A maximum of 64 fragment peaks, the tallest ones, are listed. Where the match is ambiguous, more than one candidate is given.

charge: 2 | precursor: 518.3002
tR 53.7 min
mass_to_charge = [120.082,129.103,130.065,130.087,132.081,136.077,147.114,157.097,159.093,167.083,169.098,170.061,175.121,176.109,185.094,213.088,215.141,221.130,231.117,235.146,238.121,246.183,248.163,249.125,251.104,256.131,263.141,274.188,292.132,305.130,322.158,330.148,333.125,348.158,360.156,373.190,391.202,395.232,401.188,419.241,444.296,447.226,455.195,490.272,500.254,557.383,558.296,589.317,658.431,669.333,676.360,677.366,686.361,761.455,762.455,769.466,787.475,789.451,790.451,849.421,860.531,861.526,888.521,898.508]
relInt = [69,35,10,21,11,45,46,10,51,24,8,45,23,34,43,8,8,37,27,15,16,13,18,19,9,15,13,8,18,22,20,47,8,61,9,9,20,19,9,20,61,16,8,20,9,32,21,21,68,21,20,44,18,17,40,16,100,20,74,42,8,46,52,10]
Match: FTETIGIVR (confidence 0.99)
PTMs: none
Chemical formula: C47H78N12O14
Calculated mass: 1034.5760 Da
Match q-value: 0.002
Neutral mass: 1034.586 Da
Peptide ends: one end was not made by the enzyme
Residues the ladder does not order: G6-I7
Fragment matches:
787.475: y7
120.082: Imm-F
658.431: y6
444.296: y4
888.521: y8
221.130: a2
557.383: y5
231.117: b2-H2O
175.121: y1
249.125: b2
769.466: y7-H2O
360.156: b3-H2O
274.188: y2

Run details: Proteolytic enzyme: trypsin. Spectra were acquired by HCD fragmentation; the instrument was Orbitrap Fusion Lumos.